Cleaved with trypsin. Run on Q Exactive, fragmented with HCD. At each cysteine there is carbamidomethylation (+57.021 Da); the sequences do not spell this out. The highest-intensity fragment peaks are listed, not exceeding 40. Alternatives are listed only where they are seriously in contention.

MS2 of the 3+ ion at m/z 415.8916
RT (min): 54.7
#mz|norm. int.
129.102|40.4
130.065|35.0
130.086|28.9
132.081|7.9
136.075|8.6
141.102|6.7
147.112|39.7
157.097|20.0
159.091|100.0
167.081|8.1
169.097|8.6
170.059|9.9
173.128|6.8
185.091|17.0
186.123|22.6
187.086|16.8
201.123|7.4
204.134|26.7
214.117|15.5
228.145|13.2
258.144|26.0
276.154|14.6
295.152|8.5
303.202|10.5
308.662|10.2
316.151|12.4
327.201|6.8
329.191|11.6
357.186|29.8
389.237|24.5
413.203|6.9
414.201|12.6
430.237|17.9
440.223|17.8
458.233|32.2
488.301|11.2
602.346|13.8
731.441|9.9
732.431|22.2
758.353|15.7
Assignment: RAETWNVLEK, 0.99
Modifications: none | Formula: C55H88N16O17 | Monoisotopic mass: 1244.6513 Da | Matched intensity: 64% | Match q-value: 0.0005 | Measured neutral mass: 1244.653 Da
Interpreted peaks: 147.112 y1 | 276.154 y2 | 389.237 y3 | 488.301 y4 | 602.346 y5 | 228.145 b2 | 357.186 b3 | 458.233 b4 | 758.353 b6 | 129.102 y1-H2O | 130.086 y1-NH3 | 258.144 y2-H2O | 440.223 b4-H2O | 329.191 a3 | 430.237 a4 | 186.123 int. NV-CO | 214.117 int. NV | 327.201 int. NVL | 159.091 imm(W)